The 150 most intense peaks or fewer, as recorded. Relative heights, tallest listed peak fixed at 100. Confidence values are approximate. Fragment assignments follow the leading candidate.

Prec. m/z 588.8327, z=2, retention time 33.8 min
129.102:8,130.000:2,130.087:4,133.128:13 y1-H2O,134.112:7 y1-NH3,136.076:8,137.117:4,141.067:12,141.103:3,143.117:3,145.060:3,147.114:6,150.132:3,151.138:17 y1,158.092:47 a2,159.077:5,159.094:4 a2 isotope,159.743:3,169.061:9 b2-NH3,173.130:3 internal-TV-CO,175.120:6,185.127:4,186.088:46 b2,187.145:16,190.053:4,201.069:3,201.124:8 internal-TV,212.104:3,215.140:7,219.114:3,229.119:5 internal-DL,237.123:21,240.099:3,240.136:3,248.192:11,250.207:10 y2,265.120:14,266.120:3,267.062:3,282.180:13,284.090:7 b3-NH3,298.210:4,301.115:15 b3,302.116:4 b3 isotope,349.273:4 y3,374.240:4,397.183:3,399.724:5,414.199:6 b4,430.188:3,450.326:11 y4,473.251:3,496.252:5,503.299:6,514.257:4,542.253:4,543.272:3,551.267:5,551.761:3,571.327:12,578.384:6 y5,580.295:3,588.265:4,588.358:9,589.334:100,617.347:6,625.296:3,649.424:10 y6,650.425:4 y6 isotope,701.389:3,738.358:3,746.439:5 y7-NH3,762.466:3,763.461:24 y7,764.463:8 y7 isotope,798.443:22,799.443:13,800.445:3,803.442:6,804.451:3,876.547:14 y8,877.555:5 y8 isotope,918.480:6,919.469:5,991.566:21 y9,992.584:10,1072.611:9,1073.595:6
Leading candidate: NADLNAQTVVK(+4)
Reliability: 0.99
Next best: -
Calculated monoisotopic mass: 1175.6448 Da | Explained intensity: 40% | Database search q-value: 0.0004 | Source protein: Protein PRRC2C (PRRC2C, Q9Y520) | Stretches of unproven order: N1-A2

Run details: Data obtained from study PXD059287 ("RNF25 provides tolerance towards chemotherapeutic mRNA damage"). Sampled organism(s): Homo sapiens. The study asks how cells tolerate RNA damage caused by the chemotherapeutic nucleoside analogue azacytidine, and identifies RNF25 as a resistance factor and GCN1/GCN2 as mediators of the integrated stress response. Triple-SILAC-labelled HAP1 cells of different genotypes (control AAVS, RNF25, GCN1 or GCN2 knockout) were treated with cytidine or azacytidine for 4 hours. Labels were pooled, and ubiquitylome (diGly) and phosphoproteome enrichments were analysed. Sample conditions: strain: HAP1; material: cells; dose: 5 µM; time: 4 hours; extract: diGly (ubiquitin remnant) peptide enrichment. Proteolysis: trypsin. Note that the data were acquired on Q Exactive Plus with HCD fragmentation.